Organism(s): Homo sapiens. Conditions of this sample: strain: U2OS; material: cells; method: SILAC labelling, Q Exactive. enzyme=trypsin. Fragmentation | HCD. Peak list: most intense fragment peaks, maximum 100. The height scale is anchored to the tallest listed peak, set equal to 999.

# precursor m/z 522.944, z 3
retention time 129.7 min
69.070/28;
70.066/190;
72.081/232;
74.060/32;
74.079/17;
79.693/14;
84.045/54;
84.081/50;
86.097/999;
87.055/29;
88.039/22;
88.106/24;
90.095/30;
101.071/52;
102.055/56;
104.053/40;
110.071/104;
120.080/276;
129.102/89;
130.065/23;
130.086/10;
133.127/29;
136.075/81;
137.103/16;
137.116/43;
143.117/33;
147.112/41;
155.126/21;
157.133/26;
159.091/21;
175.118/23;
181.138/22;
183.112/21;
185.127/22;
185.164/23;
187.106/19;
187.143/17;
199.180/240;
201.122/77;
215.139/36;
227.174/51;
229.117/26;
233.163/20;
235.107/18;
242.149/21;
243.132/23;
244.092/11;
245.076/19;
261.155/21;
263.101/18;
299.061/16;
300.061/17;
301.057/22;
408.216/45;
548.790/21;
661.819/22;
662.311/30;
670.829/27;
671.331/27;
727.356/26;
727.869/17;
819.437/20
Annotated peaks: 147.112 -> y1 +K, 74.060 -> y1^2, 261.155 -> y2 +N, 548.790 -> y9^2, 670.829 -> y11^2 +Q(+0.98)D, 727.356 -> y12^2 +L, 227.174 -> b2 +LL, 129.102 -> y1-18, 130.086 -> y1-17, 661.819 -> y11-18^2, 662.311 -> y11-17^2, 199.180 -> a2, 215.139 -> internal LQ(+0.98)-28, 235.107 -> internal DF-28, 243.132 -> internal LQ(+0.98), 245.076 -> internal Q(+0.98)D, 263.101 -> internal DF, 84.045 -> immonium E-18, 84.081 -> immonium K-17, 86.097 -> immonium L/I, 87.055 -> immonium N, 88.039 -> immonium D, 102.055 -> immonium E, 120.080 -> immonium F, 671.331 -> y11^2 iso1
Suggested sequence: LLQ(+0.98)DFFNGKELNK
Conf.: 0.55
Other contenders: LLQDFFN(+0.98)GKELNK (0.35)
These differ only in where the modification sits.